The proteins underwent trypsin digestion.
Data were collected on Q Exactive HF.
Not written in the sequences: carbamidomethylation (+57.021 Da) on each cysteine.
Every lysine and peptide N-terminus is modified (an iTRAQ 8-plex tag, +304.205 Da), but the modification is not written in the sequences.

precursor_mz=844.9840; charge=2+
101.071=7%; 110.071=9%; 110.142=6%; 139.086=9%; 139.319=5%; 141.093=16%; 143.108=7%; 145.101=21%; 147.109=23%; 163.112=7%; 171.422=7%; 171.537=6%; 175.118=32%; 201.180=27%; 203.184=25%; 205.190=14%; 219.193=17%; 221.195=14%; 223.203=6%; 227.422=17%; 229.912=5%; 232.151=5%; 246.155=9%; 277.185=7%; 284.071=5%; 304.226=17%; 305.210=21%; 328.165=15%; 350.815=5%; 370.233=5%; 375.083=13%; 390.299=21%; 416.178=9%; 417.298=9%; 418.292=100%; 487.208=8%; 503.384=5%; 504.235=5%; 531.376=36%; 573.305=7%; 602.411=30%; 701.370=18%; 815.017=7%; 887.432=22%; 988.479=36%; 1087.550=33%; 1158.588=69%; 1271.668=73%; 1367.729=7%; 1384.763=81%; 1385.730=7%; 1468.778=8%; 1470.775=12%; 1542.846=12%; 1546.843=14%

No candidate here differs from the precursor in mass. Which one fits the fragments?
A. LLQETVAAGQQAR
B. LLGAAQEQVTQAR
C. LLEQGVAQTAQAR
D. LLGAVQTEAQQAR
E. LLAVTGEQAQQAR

LLAVTGEQAQQAR, choice E. For the b and y ions, the match counts are 7 for A, 6 for B, 6 for C, 7 for D and 12 for E.

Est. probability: 0.99
Peak assignments: imm Q (101.071); y1 (175.118); y2 (246.155); tag ion (305.210); a1 (390.299); internal-TGEQ (416.178); b1 (418.292); a2 (503.384); b2 (531.376); y5 (573.305); b3 (602.411); y6 (701.370); y8 (887.432); y9 (988.479); y10 (1087.550); y11 (1158.588); y12 (1271.668)